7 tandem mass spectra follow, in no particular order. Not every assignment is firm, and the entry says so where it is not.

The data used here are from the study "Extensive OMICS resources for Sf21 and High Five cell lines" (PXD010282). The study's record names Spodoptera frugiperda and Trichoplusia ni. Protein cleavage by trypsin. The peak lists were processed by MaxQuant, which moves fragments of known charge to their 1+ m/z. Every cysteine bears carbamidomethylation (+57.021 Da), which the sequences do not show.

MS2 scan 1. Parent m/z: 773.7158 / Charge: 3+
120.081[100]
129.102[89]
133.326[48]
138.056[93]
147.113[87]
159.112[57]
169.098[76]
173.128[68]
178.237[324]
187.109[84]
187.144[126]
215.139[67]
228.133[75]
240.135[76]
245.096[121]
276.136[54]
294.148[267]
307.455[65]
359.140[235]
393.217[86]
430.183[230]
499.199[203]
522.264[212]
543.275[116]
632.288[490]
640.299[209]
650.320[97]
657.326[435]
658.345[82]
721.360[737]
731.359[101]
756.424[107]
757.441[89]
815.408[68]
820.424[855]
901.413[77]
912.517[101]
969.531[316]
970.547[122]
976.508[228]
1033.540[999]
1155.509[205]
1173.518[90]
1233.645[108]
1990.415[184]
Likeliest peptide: VSAGDLNPM[Oxidation]NASIGGVVAQEVM[Oxidation]K (prob. 99%)
Modifications: oxidation on M9 and oxidation on M22
Molecular formula: C96H163N27O35S2
Explained intensity: 68%
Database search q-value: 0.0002
Taxon: Trichoplusia ni
Explained peaks:
120.081[100] [none]
129.102[89] [y1-H2O]
133.326[48] [none]
138.056[93] [none]
147.113[87] [y1]
159.112[57] [a2]
169.098[76] [b2-H2O]
173.128[68] [none]
178.237[324] [none]
187.109[84] [b2]
187.144[126] [none]
215.139[67] [none]
228.133[75] [internal LN]
240.135[76] [b3-H2O]
245.096[121] [internal PM[Oxidation]]
276.136[54] [y2-H2O]
294.148[267] [y2]
307.455[65] [none]
359.140[235] [internal NPM[Oxidation]]
393.217[86] [y3]
430.183[230] [none]
499.199[203] [none]
522.264[212] [y4]
543.275[116] [b6]
632.288[490] [none]
640.299[209] [b7-NH3]
650.320[97] [y5]
657.326[435] [b7]
658.345[82] [none]
721.360[737] [y6]
731.359[101] [none]
756.424[107] [y7-CH4SO]
757.441[89] [none]
815.408[68] [none]
820.424[855] [y7]
901.413[77] [b9]
912.517[101] [y9-CH4SO]
969.531[316] [none]
970.547[122] [none]
976.508[228] [y9]
1033.540[999] [y10]
1155.509[205] [b12-H2O]
1173.518[90] [b12]
1233.645[108] [y12]
1990.415[184] [none]

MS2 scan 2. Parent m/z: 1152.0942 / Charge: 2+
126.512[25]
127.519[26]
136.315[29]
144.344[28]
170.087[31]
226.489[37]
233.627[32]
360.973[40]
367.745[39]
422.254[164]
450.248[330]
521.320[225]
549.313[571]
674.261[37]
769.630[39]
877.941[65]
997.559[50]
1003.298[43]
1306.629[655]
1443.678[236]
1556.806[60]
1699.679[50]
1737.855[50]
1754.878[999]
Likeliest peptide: LAQHVPTLHPTSEELSIGSMR (prob. 60%); else anything else (prob. 40%)
Explained peaks:
126.512[25] [none]
127.519[26] [none]
136.315[29] [none]
144.344[28] [none]
170.087[31] [none]
226.489[37] [none]
233.627[32] [none]
360.973[40] [none]
367.745[39] [none]
422.254[164] [a4]
450.248[330] [b4]
521.320[225] [a5]
549.313[571] [b5]
674.261[37] [none]
769.630[39] [none]
877.941[65] [y16^2+]
997.559[50] [b9]
1003.298[43] [none]
1306.629[655] [y12]
1443.678[236] [y13]
1556.806[60] [none]
1699.679[50] [none]
1737.855[50] [y16-NH3]
1754.878[999] [y16]

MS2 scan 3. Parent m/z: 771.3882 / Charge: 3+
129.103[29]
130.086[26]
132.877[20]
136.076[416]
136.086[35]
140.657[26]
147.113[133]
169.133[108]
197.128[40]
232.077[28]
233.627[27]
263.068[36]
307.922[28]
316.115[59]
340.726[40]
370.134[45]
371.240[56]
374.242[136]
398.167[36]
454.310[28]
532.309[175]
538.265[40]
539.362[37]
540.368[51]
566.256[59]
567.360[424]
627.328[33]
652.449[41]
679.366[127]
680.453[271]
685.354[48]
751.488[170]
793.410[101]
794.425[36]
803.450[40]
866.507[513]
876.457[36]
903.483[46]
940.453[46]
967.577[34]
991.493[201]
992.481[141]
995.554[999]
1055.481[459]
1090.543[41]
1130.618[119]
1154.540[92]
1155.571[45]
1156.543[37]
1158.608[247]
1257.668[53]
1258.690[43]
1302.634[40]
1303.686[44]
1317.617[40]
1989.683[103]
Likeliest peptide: RTLPVIADEYVDM[Oxidation]NFGTGAVK (prob. 99%)
Modifications: oxidation on M13
Molecular formula: C102H162N26O33S
Explained intensity: 79%
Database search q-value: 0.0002
Taxon: Trichoplusia ni
Explained peaks:
129.103[29] [y1-H2O]
130.086[26] [y1-NH3]
132.877[20] [none]
136.076[416] [Imm-Y]
136.086[35] [none]
140.657[26] [none]
147.113[133] [y1]
169.133[108] [internal PV-CO]
197.128[40] [internal PV]
232.077[28] [none]
233.627[27] [none]
263.068[36] [internal DM[Oxidation]]
307.922[28] [none]
316.115[59] [internal ADE]
340.726[40] [b6^2+]
370.134[45] [none]
371.240[56] [b3]
374.242[136] [y4]
398.167[36] [none]
454.310[28] [none]
532.309[175] [y6]
538.265[40] [none]
539.362[37] [a5]
540.368[51] [none]
566.256[59] [none]
567.360[424] [b5]
627.328[33] [none]
652.449[41] [a6]
679.366[127] [y7]
680.453[271] [b6]
685.354[48] [none]
751.488[170] [b7]
793.410[101] [y8]
794.425[36] [none]
803.450[40] [none]
866.507[513] [b8]
876.457[36] [y9-CH4SO]
903.483[46] [none]
940.453[46] [y9]
967.577[34] [none]
991.493[201] [none]
992.481[141] [none]
995.554[999] [b9]
1055.481[459] [y10]
1090.543[41] [none]
1130.618[119] [a10]
1154.540[92] [y11]
1155.571[45] [none]
1156.543[37] [none]
1158.608[247] [b10]
1257.668[53] [b11]
1258.690[43] [none]
1302.634[40] [none]
1303.686[44] [none]
1317.617[40] [y12]
1989.683[103] [none]

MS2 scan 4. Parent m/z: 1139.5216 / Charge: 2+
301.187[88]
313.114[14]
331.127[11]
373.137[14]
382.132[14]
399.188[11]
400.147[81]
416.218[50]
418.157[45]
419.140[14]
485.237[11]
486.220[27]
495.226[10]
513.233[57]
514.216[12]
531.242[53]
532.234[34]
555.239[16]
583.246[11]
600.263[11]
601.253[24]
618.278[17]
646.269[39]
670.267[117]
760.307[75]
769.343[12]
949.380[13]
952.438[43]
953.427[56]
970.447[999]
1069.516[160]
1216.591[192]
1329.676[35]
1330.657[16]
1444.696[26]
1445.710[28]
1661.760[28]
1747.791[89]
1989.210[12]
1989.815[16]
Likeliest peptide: DTNSLSSEDIFVPINDDDGPK (prob. 99%)
Modifications: none
Molecular formula: C96H148N24O40
Explained intensity: 92%
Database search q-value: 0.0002
Taxon: Trichoplusia ni
Explained peaks:
301.187[88] [y3]
313.114[14] [b3-H2O]
331.127[11] [b3]
373.137[14] [none]
382.132[14] [none]
399.188[11] [y4-NH3]
400.147[81] [b4-H2O]
416.218[50] [y4]
418.157[45] [b4]
419.140[14] [internal SSED]
485.237[11] [none]
486.220[27] [none]
495.226[10] [none]
513.233[57] [b5-H2O]
514.216[12] [b5-NH3]
531.242[53] [b5]
532.234[34] [none]
555.239[16] [internal PINDD]
583.246[11] [none]
600.263[11] [b6-H2O]
601.253[24] [b6-NH3]
618.278[17] [b6]
646.269[39] [y6]
670.267[117] [internal PINDDD]
760.307[75] [y7]
769.343[12] [none]
949.380[13] [b9]
952.438[43] [y9-H2O]
953.427[56] [y9-NH3]
970.447[999] [y9]
1069.516[160] [y10]
1216.591[192] [y11]
1329.676[35] [y12]
1330.657[16] [none]
1444.696[26] [y13]
1445.710[28] [y13 13C]
1661.760[28] [none]
1747.791[89] [b16]
1989.210[12] [none]
1989.815[16] [none]

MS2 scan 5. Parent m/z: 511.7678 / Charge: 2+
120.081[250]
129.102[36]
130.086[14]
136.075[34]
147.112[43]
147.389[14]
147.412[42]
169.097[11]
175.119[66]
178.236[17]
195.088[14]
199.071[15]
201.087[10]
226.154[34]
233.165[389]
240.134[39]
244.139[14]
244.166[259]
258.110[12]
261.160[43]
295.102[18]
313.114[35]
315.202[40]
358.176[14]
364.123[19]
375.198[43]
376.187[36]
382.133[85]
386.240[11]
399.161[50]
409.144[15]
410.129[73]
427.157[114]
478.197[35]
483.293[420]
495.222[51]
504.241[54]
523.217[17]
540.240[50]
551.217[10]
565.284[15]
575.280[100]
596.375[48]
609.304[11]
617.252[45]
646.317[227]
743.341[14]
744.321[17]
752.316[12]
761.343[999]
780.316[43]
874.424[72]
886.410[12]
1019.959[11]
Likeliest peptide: [Gln->pyro-Glu]-QSNNIPAAPK (prob. 99%)
Modifications: cyclisation to pyroglutamate on the N-terminus
Molecular formula: C44H71N13O15
Explained intensity: 32%
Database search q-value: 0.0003
Taxon: Trichoplusia ni
Explained peaks:
120.081[250] [none]
129.102[36] [y1-H2O]
130.086[14] [y1-NH3]
136.075[34] [none]
147.112[43] [y1]
147.389[14] [none]
147.412[42] [none]
169.097[11] [internal PA]
175.119[66] [none]
178.236[17] [none]
195.088[14] [none]
199.071[15] [b2]
201.087[10] [none]
226.154[34] [y2-H2O]
233.165[389] [none]
240.134[39] [internal PAA]
244.139[14] [none]
244.166[259] [y2]
258.110[12] [none]
261.160[43] [none]
295.102[18] [b3-H2O]
313.114[35] [b3]
315.202[40] [y3]
358.176[14] [none]
364.123[19] [none]
375.198[43] [none]
376.187[36] [none]
382.133[85] [none]
386.240[11] [y4]
399.161[50] [a4]
409.144[15] [b4-H2O]
410.129[73] [b4-NH3]
427.157[114] [b4]
478.197[35] [none]
483.293[420] [y5]
495.222[51] [none]
504.241[54] [none]
523.217[17] [b5-NH3]
540.240[50] [b5]
551.217[10] [none]
565.284[15] [none]
575.280[100] [none]
596.375[48] [y6]
609.304[11] [none]
617.252[45] [none]
646.317[227] [none]
743.341[14] [none]
744.321[17] [none]
752.316[12] [none]
761.343[999] [none]
780.316[43] [none]
874.424[72] [none]
886.410[12] [none]
1019.959[11] [none]

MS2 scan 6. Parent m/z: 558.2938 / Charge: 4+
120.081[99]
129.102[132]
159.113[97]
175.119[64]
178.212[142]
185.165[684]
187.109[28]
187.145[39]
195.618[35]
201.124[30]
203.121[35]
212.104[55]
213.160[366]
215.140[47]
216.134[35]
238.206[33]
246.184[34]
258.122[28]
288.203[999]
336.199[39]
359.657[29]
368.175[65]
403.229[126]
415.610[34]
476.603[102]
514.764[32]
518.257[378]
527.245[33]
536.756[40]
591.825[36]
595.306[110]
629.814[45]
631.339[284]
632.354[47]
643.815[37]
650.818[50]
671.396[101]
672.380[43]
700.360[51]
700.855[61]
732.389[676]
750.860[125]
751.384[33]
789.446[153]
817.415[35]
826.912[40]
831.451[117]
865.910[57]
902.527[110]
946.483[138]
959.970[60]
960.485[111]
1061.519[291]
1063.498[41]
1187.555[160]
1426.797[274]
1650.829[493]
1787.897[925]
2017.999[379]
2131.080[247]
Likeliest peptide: VLVMHGGLFSKDDVTLDDIR (prob. 99%)
Modifications: none
Molecular formula: C98H160N26O31S
Explained intensity: 76%
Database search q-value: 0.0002
Explained peaks:
120.081[99] [Imm-F]
129.102[132] [none]
159.113[97] [none]
175.119[64] [y1]
178.212[142] [none]
185.165[684] [a2]
187.109[28] [none]
187.145[39] [internal TL-CO]
195.618[35] [none]
201.124[30] [internal VT]
203.121[35] [none]
212.104[55] [none]
213.160[366] [b2]
215.140[47] [internal TL]
216.134[35] [internal SK]
238.206[33] [none]
246.184[34] [none]
258.122[28] [none]
288.203[999] [y2]
336.199[39] [none]
359.657[29] [none]
368.175[65] [internal VMH]
403.229[126] [y3]
415.610[34] [none]
476.603[102] [none]
514.764[32] [none]
518.257[378] [y4]
527.245[33] [none]
536.756[40] [none]
591.825[36] [none]
595.306[110] [y10^2+]
629.814[45] [y11-H2O^2+]
631.339[284] [y5]
632.354[47] [none]
643.815[37] [none]
650.818[50] [none]
671.396[101] [none]
672.380[43] [none]
700.360[51] [b13^2+]
700.855[61] [b13^2+ 13C]
732.389[676] [y6]
750.860[125] [none]
751.384[33] [none]
789.446[153] [b8-H2O]
817.415[35] [none]
826.912[40] [none]
831.451[117] [y7]
865.910[57] [none]
902.527[110] [none]
946.483[138] [y8]
959.970[60] [y17^2+]
960.485[111] [none]
1061.519[291] [y9]
1063.498[41] [none]
1187.555[160] [none]
1426.797[274] [none]
1650.829[493] [y15]
1787.897[925] [y16]
2017.999[379] [y18]
2131.080[247] [y19]

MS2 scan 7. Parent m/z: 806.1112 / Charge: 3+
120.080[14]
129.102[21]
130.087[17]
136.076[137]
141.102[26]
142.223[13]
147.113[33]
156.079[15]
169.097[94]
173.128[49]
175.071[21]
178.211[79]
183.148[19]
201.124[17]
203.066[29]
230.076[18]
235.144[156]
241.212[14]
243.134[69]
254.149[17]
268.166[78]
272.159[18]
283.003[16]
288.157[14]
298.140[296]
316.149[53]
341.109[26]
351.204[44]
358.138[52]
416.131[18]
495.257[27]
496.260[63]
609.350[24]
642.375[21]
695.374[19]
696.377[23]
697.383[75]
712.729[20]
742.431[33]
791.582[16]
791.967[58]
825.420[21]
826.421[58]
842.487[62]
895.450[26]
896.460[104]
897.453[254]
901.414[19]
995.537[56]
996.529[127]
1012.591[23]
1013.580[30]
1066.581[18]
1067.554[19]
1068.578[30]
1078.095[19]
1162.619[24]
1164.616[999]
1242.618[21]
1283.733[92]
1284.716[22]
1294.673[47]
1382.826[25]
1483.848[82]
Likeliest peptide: YVQDNLTVTVASLGRPSIVNAAK (prob. 90%)
Modifications: none
Molecular formula: C106H178N30O34
Explained intensity: 23%
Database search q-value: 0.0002
Taxon: Trichoplusia ni
Explained peaks:
120.080[14] [none]
129.102[21] [y1-H2O]
130.087[17] [y1-NH3]
136.076[137] [Imm-Y]
141.102[26] [none]
142.223[13] [none]
147.113[33] [y1]
156.079[15] [none]
169.097[94] [none]
173.128[49] [none]
175.071[21] [none]
178.211[79] [none]
183.148[19] [none]
201.124[17] [y2-NH3]
203.066[29] [none]
230.076[18] [none]
235.144[156] [a2]
241.212[14] [none]
243.134[69] [none]
254.149[17] [none]
268.166[78] [none]
272.159[18] [y3-NH3]
283.003[16] [none]
288.157[14] [none]
298.140[296] [none]
316.149[53] [none]
341.109[26] [none]
351.204[44] [none]
358.138[52] [internal QDN]
416.131[18] [none]
495.257[27] [none]
496.260[63] [none]
609.350[24] [none]
642.375[21] [y13^2+]
695.374[19] [none]
696.377[23] [none]
697.383[75] [none]
712.729[20] [none]
742.431[33] [y15^2+]
791.582[16] [none]
791.967[58] [y16^2+]
825.420[21] [none]
826.421[58] [none]
842.487[62] [y17^2+]
895.450[26] [none]
896.460[104] [none]
897.453[254] [none]
901.414[19] [none]
995.537[56] [none]
996.529[127] [none]
1012.591[23] [y10]
1013.580[30] [y20^2+]
1066.581[18] [none]
1067.554[19] [none]
1068.578[30] [y21-H2O^2+]
1078.095[19] [none]
1162.619[24] [none]
1164.616[999] [none]
1242.618[21] [none]
1283.733[92] [y13]
1284.716[22] [none]
1294.673[47] [none]
1382.826[25] [y14]
1483.848[82] [y15]